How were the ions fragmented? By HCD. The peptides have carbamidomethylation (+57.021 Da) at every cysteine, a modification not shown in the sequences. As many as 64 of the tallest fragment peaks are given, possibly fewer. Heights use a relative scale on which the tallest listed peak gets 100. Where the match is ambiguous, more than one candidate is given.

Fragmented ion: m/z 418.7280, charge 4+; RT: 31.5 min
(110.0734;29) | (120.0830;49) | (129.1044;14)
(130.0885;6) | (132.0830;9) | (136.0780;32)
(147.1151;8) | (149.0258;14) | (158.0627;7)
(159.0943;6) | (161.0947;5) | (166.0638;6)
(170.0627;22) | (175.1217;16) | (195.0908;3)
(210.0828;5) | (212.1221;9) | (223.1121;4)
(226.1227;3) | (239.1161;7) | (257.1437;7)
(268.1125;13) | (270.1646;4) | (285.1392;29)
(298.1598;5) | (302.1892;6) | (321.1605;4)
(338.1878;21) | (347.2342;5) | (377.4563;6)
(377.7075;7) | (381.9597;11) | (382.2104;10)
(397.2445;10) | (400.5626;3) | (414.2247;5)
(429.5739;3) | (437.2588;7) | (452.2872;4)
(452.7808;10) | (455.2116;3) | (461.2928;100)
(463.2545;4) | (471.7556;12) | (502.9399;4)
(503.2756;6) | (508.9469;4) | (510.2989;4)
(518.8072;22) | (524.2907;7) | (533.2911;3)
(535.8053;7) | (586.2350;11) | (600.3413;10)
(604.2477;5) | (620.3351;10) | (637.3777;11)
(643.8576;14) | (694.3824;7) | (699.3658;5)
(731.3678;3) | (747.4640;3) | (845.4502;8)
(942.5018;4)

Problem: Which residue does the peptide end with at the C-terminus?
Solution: T, threonine.

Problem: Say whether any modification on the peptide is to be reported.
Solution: No, nothing to report.

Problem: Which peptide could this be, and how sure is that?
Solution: FHTSYDKRYIIKT - 99%

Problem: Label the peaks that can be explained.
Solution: 397.2445 = y6^2+, 461.2928 = y7^2+, 518.8072 = y8^2+, 600.3413 = y9^2+, 400.5626 = y9^3+, 643.8576 = y10^2+, 429.5739 = y10^3+, 694.3824 = y11^2+, 463.2545 = y11^3+, 508.9469 = y12^3+, 381.9597 = y12^4+, 285.1392 = b2, 452.2872 = y7-H2O^2+, 452.7808 = y7-NH3^2+, 510.2989 = y8-NH3^2+, 455.2116 = b4-H2O, 257.1437 = a2, 414.2247 = parent-H2O^4+, 110.0734 = imm H, 120.0830 = imm F, 136.0780 = imm Y, 382.2104 = y12^4+ 13C